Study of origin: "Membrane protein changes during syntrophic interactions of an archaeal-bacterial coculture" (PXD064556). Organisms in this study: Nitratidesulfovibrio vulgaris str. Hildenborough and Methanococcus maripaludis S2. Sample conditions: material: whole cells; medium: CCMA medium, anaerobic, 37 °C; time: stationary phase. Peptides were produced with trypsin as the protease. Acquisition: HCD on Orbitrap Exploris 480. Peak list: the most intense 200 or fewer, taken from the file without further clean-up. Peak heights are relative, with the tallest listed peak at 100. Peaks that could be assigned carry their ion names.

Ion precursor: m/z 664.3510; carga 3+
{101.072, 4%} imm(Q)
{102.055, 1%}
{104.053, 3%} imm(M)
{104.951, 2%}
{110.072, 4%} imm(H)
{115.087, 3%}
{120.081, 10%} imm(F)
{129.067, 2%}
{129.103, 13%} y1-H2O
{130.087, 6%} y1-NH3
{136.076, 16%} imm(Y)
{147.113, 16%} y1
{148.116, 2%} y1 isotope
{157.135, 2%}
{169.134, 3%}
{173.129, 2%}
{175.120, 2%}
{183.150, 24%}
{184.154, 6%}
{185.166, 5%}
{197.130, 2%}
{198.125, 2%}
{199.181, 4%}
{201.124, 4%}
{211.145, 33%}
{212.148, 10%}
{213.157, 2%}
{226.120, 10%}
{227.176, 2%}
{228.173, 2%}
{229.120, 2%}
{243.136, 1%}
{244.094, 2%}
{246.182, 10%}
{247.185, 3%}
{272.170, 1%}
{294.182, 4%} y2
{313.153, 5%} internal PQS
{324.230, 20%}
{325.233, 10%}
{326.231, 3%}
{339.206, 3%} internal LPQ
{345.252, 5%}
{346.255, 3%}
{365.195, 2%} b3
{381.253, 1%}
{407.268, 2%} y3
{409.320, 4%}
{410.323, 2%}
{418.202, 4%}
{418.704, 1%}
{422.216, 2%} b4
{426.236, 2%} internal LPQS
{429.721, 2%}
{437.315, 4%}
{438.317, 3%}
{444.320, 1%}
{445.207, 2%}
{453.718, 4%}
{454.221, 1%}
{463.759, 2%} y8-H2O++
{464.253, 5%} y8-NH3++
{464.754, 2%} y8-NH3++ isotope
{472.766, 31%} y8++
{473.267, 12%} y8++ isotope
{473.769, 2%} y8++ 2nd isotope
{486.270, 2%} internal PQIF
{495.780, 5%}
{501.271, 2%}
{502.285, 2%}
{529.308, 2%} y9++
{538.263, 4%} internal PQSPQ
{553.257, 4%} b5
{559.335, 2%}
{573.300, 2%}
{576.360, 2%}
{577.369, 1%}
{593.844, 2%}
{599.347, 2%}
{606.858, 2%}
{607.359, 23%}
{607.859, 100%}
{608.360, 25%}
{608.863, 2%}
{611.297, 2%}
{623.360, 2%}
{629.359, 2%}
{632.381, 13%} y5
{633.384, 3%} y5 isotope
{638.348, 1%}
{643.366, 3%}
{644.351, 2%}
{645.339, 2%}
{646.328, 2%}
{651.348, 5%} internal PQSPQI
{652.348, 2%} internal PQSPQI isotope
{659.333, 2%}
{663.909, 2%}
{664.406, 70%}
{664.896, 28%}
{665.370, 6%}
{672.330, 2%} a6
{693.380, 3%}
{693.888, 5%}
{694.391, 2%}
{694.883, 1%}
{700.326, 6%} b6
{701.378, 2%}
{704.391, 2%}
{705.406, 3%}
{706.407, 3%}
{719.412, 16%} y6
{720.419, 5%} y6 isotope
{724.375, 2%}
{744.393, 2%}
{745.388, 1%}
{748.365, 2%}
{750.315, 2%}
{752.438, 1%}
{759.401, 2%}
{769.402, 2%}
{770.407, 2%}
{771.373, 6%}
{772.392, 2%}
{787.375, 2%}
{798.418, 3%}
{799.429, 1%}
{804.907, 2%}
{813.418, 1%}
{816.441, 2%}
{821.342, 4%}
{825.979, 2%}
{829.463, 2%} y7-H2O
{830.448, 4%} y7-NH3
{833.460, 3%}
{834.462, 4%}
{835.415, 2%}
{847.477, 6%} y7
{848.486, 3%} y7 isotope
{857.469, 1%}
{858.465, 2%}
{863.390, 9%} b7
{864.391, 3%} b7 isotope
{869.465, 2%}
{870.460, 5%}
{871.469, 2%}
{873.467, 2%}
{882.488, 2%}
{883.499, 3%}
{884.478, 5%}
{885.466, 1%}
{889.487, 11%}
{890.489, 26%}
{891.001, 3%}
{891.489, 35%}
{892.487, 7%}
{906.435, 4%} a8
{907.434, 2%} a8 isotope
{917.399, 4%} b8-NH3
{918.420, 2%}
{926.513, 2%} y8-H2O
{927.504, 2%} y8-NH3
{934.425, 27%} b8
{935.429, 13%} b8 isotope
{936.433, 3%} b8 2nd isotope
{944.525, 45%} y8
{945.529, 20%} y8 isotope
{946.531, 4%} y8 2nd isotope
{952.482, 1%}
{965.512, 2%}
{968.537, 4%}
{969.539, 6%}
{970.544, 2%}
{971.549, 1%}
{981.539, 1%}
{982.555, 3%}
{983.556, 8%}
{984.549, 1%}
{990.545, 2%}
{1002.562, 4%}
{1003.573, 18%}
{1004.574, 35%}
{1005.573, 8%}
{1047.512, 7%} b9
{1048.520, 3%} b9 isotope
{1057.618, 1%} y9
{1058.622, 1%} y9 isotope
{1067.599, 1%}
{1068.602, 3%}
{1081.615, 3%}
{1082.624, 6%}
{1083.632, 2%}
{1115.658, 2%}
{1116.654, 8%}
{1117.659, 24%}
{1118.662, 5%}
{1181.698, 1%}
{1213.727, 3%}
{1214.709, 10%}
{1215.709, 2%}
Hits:
- LNHGMFYALPQSPQIFK (0.99)
Mods: none | Elemental formula: C94H139N23O23S | Share of listed intensity explained: 31% | Taxon: Nitratidesulfovibrio vulgaris | Neutral mass: 1990.031 Da
Further peaks fit a co-eluting peptide: IPLLGQEMVVVK (2+, m/z 663.40): 211.145 -> b2, 246.182 -> y2, 324.230 -> b3, 345.252 -> y3, 437.315 -> b4, 444.320 -> y4, 889.487 -> y8, 1002.562 -> y9, 1115.658 -> y10